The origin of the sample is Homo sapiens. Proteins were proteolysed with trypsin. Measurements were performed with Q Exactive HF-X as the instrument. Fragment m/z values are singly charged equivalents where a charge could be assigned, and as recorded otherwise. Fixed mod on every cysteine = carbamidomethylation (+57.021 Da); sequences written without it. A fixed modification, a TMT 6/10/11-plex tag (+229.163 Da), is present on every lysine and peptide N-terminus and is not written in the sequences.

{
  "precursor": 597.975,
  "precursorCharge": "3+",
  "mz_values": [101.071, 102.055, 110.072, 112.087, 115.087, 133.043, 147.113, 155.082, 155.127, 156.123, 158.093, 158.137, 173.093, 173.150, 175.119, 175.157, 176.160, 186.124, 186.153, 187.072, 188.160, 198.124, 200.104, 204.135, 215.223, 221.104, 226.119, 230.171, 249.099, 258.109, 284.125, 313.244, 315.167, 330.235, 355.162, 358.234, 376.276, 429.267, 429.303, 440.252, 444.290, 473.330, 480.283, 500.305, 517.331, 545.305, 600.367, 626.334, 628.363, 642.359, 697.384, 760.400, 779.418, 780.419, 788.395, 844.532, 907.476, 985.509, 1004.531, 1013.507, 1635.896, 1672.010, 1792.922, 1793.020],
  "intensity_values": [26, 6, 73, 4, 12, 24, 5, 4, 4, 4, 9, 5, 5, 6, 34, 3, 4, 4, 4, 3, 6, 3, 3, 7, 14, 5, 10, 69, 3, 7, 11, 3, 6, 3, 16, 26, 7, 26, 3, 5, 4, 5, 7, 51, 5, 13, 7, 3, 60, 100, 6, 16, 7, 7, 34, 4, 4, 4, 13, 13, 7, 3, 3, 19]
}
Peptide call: QAAQCPQHPGEALR
Assignment confidence: 99%
Modifications: only the fixed ones; Molecular formula: C72[13C]4H123N24[15N]O23S; Theoretical neutral mass: 1790.9049 Da; Share of listed intensity explained: 78%; Bond coverage: 10 of 13; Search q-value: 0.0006; From protein: E3 ubiquitin-protein ligase TRIM56 (TRIM56, Q9BRZ2); Organism: Homo sapiens; Precursor neutral mass: 1790.903 Da
Explained peaks: 101.07 = imm Q; 102.06 = imm E; 110.07 = imm H; 112.09 = imm R-NH3; 133.04 = imm C(cam); 155.08 = internal PG; 158.09 = y1-NH3; 175.12 = y1; 187.07 = internal GE; 198.12 = internal PQ-CO; 200.10 = internal AQ; 226.12 = internal PQ; 230.17 = cleaved tag; 258.11 = internal GEA; 284.13 = internal PGE; 330.24 = a1; 355.16 = internal PGEA; 358.23 = b1; 429.27 = b2; 500.31 = b3; 545.31 = y5; 600.37 = a4; 628.36 = b4; 642.36 = y6; 760.40 = a5; 779.42 = y7; 788.40 = b5; 907.48 = y8; 985.51 = a7; 1004.53 = y9; 1013.51 = b7